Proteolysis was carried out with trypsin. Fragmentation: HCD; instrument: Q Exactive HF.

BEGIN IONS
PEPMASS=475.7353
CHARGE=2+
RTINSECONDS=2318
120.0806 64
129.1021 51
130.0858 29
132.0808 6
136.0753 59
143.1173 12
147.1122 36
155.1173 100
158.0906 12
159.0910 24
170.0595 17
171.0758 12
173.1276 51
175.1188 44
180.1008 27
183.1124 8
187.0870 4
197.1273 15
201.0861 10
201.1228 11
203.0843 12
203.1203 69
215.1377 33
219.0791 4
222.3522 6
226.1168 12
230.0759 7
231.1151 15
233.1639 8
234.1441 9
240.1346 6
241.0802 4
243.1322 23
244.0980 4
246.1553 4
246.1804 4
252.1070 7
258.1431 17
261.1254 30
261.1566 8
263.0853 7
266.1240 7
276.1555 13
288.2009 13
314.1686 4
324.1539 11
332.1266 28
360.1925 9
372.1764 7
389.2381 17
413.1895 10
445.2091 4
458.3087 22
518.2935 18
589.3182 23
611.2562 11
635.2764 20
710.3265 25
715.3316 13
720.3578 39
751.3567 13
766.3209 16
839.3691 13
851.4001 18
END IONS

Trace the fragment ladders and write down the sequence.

With a charge of 2+, the precursor at m/z 475.7353 amounts to 949.456 Da as a neutral molecule.

y-ion ladder, read starting at the C-terminus, from H2O plus a proton (19.018):
y1 147.1122: +128.0944 = K
y2 276.1555: +129.0433 = E
y3 389.2381: +113.0826 = L/I
y5 589.3182: +200.0801 = perhaps A + E (order unknown)
y6 720.3578: +131.0396 = M
y7 851.4001: +131.0423 = M
From: last y ion; to: whole peptide (MH+); difference: 99.06 = V

That gives VMM(200.0801 Da)LEK; these steps do not settle the rest. L stands for leucine or isoleucine, which have the same mass.

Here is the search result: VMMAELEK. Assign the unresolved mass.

AE accounts for the 200.0801 gap (calc. 200.080).
Peptide mass: 949.461 Da (calculated).

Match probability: 99%
Ions assigned: 129.10 (y1-H2O+) | 130.09 (y1-NH3+) | 147.11 (y1+) | 203.12 (a2+) | 231.12 (b2+) | 258.14 (y2-H2O+) | 276.16 (y2+) | 314.17 (internal-AEL) | 332.13 (internal-MAE) | 372.18 (internal-ELE) | 389.24 (y3+) | 445.21 (internal-MAEL) | 589.32 (y5+) | 720.36 (y6+) | 851.40 (y7+)